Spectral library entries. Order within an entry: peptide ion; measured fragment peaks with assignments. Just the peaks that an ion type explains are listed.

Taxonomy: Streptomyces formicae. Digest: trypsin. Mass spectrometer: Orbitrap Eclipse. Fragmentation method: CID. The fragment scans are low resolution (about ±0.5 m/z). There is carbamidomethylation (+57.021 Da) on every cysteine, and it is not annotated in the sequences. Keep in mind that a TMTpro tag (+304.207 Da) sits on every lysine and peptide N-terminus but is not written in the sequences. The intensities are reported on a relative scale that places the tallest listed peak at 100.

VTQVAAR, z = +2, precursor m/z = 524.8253
175.05	27	y1
300.14	18	y3-NH3
317.15	9	y3
376.23	15	a1
404.21	58	b1
416.19	6	y4
505.31	32	b2
515.83	100	prec-H2O^2+
544.24	5	y5
633.37	48	b3
645.37	68	y6
646.33	6	y6 13C
732.45	61	b4
733.30	4	b4 13C
803.47	56	b5
804.66	4	b5 13C
874.50	94	b6
875.35	8	b6 13C
Match confidence: 95%